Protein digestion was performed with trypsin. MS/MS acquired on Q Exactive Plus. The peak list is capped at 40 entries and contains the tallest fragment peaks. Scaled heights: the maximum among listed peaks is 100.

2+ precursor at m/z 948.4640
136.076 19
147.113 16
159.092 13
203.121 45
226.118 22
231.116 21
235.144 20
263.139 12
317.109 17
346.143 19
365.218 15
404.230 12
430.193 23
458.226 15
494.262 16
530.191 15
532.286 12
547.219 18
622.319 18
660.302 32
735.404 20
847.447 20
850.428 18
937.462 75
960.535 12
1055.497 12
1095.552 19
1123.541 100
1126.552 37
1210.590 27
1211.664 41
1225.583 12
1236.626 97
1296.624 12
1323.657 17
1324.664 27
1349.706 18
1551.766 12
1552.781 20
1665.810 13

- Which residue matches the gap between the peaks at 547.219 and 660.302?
  Here the gap is 113.083, a match for leucine or isoleucine (L/I) with its residue mass of 113.084.

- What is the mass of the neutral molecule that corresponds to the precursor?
  Evaluating 2 × (m/z − 1.00728) gives 1894.913 Da.

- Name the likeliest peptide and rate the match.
  MVDSNILWSDIQEFAK
Confidence: 99%
Also possible: nothing close

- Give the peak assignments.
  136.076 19 unknown
147.113 16 y1
159.092 13 imm. W
203.121 45 a2
226.118 22 unknown
231.116 21 b2
235.144 20 unknown
263.139 12 unknown
317.109 17 int. DSN
346.143 19 b3
365.218 15 y3
404.230 12 unknown
430.193 23 int. DSNI
458.226 15 unknown
494.262 16 y4
530.191 15 b5-NH3
532.286 12 unknown
547.219 18 b5
622.319 18 y5
660.302 32 b6
735.404 20 y6
847.447 20 unknown
850.428 18 y7
937.462 75 y8
960.535 12 unknown
1055.497 12 unknown
1095.552 19 unknown
1123.541 100 y9
1126.552 37 unknown
1210.590 27 unknown
1211.664 41 unknown
1225.583 12 unknown
1236.626 97 y10
1296.624 12 unknown
1323.657 17 unknown
1324.664 27 unknown
1349.706 18 y11
1551.766 12 unknown
1552.781 20 unknown
1665.810 13 y14

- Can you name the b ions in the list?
  b2, b3, b5 and b6.

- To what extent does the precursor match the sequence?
  Theoretical m/z = 948.4640, thus error = 0.0 ppm.

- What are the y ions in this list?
  y1, y3, y4, y5, y6, y7, y8, y9, y10, y11 and y14.

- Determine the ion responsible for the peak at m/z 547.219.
  The identity of the m/z 547.219 peak is b5: the first 5 residues (MVDSN), charge 1+.